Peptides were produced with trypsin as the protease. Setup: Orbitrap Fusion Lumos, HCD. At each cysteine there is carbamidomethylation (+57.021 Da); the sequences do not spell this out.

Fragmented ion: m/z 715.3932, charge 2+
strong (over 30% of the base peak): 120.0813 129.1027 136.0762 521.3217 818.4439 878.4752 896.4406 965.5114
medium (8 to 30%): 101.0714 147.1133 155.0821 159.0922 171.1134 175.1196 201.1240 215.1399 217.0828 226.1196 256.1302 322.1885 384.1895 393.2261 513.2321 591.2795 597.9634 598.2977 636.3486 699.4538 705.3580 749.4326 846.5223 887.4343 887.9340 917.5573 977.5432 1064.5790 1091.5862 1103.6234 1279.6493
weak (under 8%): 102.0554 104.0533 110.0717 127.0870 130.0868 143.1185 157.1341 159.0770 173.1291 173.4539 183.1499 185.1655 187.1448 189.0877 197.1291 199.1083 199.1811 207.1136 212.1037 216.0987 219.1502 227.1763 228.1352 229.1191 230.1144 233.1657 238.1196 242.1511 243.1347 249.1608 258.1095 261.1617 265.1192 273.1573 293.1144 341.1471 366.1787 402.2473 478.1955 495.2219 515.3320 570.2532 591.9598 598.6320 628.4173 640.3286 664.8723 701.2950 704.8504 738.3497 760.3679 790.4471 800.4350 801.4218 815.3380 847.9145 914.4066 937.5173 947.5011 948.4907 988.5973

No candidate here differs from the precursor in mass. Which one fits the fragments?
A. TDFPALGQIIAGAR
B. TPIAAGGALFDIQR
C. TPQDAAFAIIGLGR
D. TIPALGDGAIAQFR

C, TPQDAAFAIIGLGR.

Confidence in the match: confident, 99%
Fragment assignments:
y1 175.1196
y4 402.2473
y5 515.3320
y6 628.4173
y7 699.4538
y8 846.5223
y9 917.5573
y10 988.5973
y11 1103.6234
y13++ 664.8723
b2 199.1083
b5 513.2321
b5-H2O 495.2219
a2 171.1134
int(GLG) 228.1352
int(DAA) 258.1095
int(PQD) 341.1471
imm. Q 101.0714
imm. F 120.0813